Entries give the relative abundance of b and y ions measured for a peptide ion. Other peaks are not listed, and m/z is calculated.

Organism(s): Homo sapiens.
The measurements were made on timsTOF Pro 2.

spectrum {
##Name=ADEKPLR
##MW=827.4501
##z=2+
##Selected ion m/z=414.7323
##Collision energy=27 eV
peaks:
pic 288.203 / 151 <y2> | pic 385.256 / 999 <y3> | pic 513.351 / 529 <y4>
pic 541.262 / 67 <b5> | pic 642.393 / 652 <y5> | pic 654.346 / 216 <b6>
pic 757.420 / 239 <y6>
}

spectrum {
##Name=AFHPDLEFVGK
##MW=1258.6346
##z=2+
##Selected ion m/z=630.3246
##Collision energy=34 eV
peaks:
pic 356.172 / 409 <b3> | pic 450.271 / 235 <y4> | pic 568.251 / 253 <b5>
pic 579.314 / 166 <y5> | pic 681.336 / 166 <b6> | pic 692.398 / 246 <y6>
pic 807.425 / 181 <y7> | pic 810.378 / 423 <b7> | pic 904.477 / 999 <y8>
pic 957.446 / 246 <b8> | pic 1041.536 / 170 <y9> | pic 1056.515 / 315 <b9>
}

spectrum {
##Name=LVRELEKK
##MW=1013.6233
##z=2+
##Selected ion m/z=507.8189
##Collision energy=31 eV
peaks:
pic 275.208 / 285 <y2> | pic 369.261 / 399 <b3> | pic 404.250 / 434 <y3>
pic 498.303 / 440 <b4> | pic 517.334 / 410 <y4> | pic 611.388 / 719 <b5>
pic 740.430 / 714 <b6> | pic 802.478 / 161 <y6> | pic 868.525 / 999 <b7>
pic 901.547 / 404 <y7>
}

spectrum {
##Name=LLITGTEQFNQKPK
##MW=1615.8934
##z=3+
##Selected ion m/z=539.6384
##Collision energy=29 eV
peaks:
pic 244.166 / 821 <y2> | pic 372.261 / 762 <y3> | pic 500.319 / 830 <y4>
pic 509.769 / 618 <y8²⁺> | pic 560.293 / 533 <y9²⁺> | pic 588.804 / 525 <y10²⁺>
pic 614.362 / 999 <y5> | pic 639.328 / 550 <y11²⁺> | pic 687.375 / 212 <b12²⁺>
pic 695.870 / 508 <y12²⁺> | pic 761.430 / 398 <y6> | pic 856.477 / 474 <b8>
pic 889.489 / 364 <y7> | pic 1119.579 / 550 <y9> | pic 1176.601 / 330 <y10>
pic 1277.648 / 85 <y11>
}

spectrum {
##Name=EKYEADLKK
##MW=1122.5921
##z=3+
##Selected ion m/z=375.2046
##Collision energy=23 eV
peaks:
pic 275.208 / 783 <y2> | pic 388.292 / 546 <y3> | pic 433.735 / 814 <y7²⁺>
pic 503.319 / 999 <y4> | pic 550.251 / 536 <b4> | pic 574.356 / 669 <y5>
pic 703.398 / 999 <y6> | pic 866.462 / 381 <y7>
}

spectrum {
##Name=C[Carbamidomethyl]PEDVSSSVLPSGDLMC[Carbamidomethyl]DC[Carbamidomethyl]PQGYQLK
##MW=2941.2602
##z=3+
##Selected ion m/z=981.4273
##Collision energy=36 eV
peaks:
pic 260.197 / 276 <y2> | pic 387.133 / 233 <b3> | pic 388.255 / 676 <y3>
pic 497.245 / 409 <y8²⁺> | pic 551.319 / 319 <y4> | pic 601.229 / 309 <b5>
pic 608.340 / 447 <y5> | pic 634.774 / 604 <y10²⁺> | pic 688.261 / 238 <b6>
pic 700.294 / 319 <y11²⁺> | pic 736.399 / 214 <y6> | pic 756.836 / 500 <y12²⁺>
pic 775.293 / 228 <b7> | pic 833.452 / 419 <y7> | pic 862.325 / 262 <b8>
pic 934.902 / 999 <y16²⁺> | pic 961.393 / 281 <b9> | pic 991.444 / 323 <y17²⁺>
pic 993.482 / 300 <y8> | pic 1074.477 / 638 <b10> | pic 1084.495 / 423 <y19²⁺>
pic 1108.509 / 233 <y9> | pic 1171.530 / 181 <b11> | pic 1268.540 / 243 <y10>
pic 1399.580 / 86 <y11> | pic 1430.610 / 300 <b14> | pic 1543.694 / 252 <b15>
}

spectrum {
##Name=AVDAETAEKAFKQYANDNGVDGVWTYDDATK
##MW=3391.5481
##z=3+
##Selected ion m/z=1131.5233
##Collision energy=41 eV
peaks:
pic 286.140 / 954 <b3> | pic 434.225 / 663 <y4> | pic 458.225 / 554 <b9²⁺>
pic 486.219 / 400 <b5> | pic 549.251 / 854 <y5> | pic 587.267 / 527 <b6>
pic 658.304 / 82 <b7> | pic 695.354 / 999 <b13²⁺> | pic 712.315 / 490 <y6>
pic 787.347 / 300 <b8> | pic 812.404 / 500 <b15²⁺> | pic 813.362 / 281 <y7>
pic 828.363 / 509 <y15²⁺> | pic 869.426 / 545 <b16²⁺> | pic 926.939 / 844 <b17²⁺>
pic 983.961 / 654 <b18²⁺> | pic 986.479 / 563 <b10> | pic 999.442 / 608 <y8>
pic 1012.471 / 390 <b19²⁺> | pic 1062.006 / 463 <b20²⁺> | pic 1066.464 / 990 <y19²⁺>
pic 1119.519 / 663 <b21²⁺> | pic 1133.547 / 972 <b11> | pic 1155.532 / 436 <y10>
pic 1197.564 / 663 <b23²⁺> | pic 1239.564 / 563 <y22²⁺> | pic 1261.642 / 309 <b12>
pic 1270.559 / 527 <y11> | pic 1290.604 / 926 <b24²⁺> | pic 1369.627 / 454 <y12>
pic 1403.651 / 500 <y25²⁺> | pic 1426.649 / 590 <y13> | pic 1537.686 / 409 <b28²⁺>
}

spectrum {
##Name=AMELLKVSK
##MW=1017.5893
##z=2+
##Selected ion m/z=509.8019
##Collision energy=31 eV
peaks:
pic 234.145 / 570 <y2> | pic 332.127 / 392 <b3> | pic 333.213 / 435 <y3>
pic 461.308 / 343 <y4> | pic 558.296 / 680 <b5> | pic 574.392 / 999 <y5>
pic 686.391 / 405 <b6> | pic 687.476 / 662 <y6> | pic 785.459 / 355 <b7>
pic 816.519 / 478 <y7> | pic 872.491 / 129 <b8> | pic 947.559 / 362 <y8>
}

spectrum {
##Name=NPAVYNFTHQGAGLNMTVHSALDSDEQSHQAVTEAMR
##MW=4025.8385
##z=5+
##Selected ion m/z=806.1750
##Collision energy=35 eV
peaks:
pic 283.140 / 554 <b3> | pic 377.197 / 301 <y3> | pic 382.208 / 459 <b4>
pic 506.239 / 506 <y4> | pic 521.759 / 773 <y9²⁺> | pic 565.275 / 657 <y10²⁺>
pic 586.778 / 520 <b10²⁺> | pic 607.287 / 630 <y5> | pic 615.289 / 431 <b11²⁺>
pic 629.304 / 363 <y11²⁺> | pic 659.315 / 424 <b6> | pic 706.355 / 349 <y6>
pic 777.392 / 506 <y7> | pic 806.383 / 965 <b7> | pic 852.368 / 472 <y15²⁺>
pic 905.451 / 588 <y8> | pic 908.925 / 390 <b17²⁺> | pic 944.429 / 561 <y17²⁺>
pic 958.460 / 410 <b18²⁺> | pic 987.945 / 568 <y18²⁺> | pic 1042.510 / 999 <y9>
pic 1044.490 / 322 <b9> | pic 1056.474 / 342 <y19²⁺> | pic 1070.505 / 506 <b20²⁺>
pic 1156.532 / 267 <y21²⁺>
}

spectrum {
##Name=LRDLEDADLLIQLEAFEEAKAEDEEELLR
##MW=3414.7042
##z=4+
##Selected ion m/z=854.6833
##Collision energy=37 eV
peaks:
pic 314.177 / 208 <b5²⁺> | pic 385.219 / 325 <b3> | pic 401.287 / 310 <y3>
pic 464.722 / 257 <b8²⁺> | pic 498.303 / 280 <b4> | pic 521.264 / 564 <b9²⁺>
pic 530.330 / 367 <y4> | pic 577.806 / 307 <b10²⁺> | pic 616.312 / 420 <y10²⁺>
pic 627.346 / 238 <b5> | pic 634.348 / 136 <b11²⁺> | pic 659.372 / 235 <y5>
pic 698.378 / 371 <b12²⁺> | pic 716.352 / 223 <y12²⁺> | pic 742.373 / 333 <b6>
pic 780.873 / 435 <y13²⁺> | pic 788.415 / 261 <y6> | pic 813.410 / 227 <b7>
pic 854.407 / 609 <y14²⁺> | pic 889.926 / 254 <y15²⁺> | pic 903.442 / 125 <y7>
pic 928.437 / 284 <b8> | pic 928.494 / 140 <b16²⁺> | pic 954.447 / 322 <y16²⁺>
pic 1010.989 / 575 <y17²⁺> | pic 1032.484 / 106 <y8> | pic 1041.521 / 337 <b9>
pic 1075.018 / 999 <y18²⁺> | pic 1103.521 / 83 <y9> | pic 1131.560 / 704 <y19²⁺>
pic 1154.605 / 632 <b10> | pic 1188.102 / 356 <y20²⁺> | pic 1231.616 / 106 <y10>
pic 1267.689 / 265 <b11> | pic 1302.654 / 76 <y11> | pic 1395.748 / 170 <b12>
pic 1431.696 / 34 <y12> | pic 1560.739 / 42 <y13>
}